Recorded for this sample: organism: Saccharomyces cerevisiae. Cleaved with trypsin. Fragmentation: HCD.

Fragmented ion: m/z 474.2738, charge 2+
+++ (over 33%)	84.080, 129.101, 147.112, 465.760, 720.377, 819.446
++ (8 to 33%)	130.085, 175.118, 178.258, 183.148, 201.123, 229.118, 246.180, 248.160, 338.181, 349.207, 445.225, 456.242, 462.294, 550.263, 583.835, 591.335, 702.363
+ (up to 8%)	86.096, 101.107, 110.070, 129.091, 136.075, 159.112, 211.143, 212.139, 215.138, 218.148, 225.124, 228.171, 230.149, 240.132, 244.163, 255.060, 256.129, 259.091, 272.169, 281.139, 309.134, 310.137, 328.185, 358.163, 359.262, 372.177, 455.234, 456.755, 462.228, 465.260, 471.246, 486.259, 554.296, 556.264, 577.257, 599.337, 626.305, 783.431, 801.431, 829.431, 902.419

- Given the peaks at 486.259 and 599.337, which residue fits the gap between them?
  The distance between the peaks is 113.078, which fits the residue mass of leucine or isoleucine (L/I), 113.084.

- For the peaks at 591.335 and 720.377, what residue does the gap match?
  The residue mass of glutamate (E) is 129.043, which matches the gap of 129.042.

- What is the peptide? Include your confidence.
  KVEELTTK
Confidence: high, 99%

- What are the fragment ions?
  [(129.101, "y1-H2O+"), (720.377, "y6+"), (819.446, "y7+"), (84.080, "immonium K-NH3"), (465.760, "precursor-NH3++"), (147.112, "y1+"), (229.118, "internal-VE"), (248.160, "y2+"), (130.085, "y1-NH3+"), (349.207, "y3+"), (591.335, "y5+"), (702.363, "y6-H2O+"), (201.123, "internal-VE-CO"), (462.294, "y4+"), (801.431, "b7+"), (211.143, "b2-NH3+"), (230.149, "y2-H2O+"), (228.171, "b2+"), (215.138, "internal-LT"), (101.107, "a1+"), (86.096, "immonium L/I"), (471.246, "internal-VEEL"), (486.259, "b4+"), (599.337, "b5+"), (783.431, "b7-H2O+"), (358.163, "internal-VEE"), (259.091, "internal-EE"), (372.177, "internal-EEL")]

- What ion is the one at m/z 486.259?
  Assignment for m/z 486.259: b4+, i.e. the first 4 residues (KVEE), charge 1+.

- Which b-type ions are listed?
  b2, b4, b5 and b7.

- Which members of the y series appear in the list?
  y1, y2, y3, y4, y5, y6 and y7.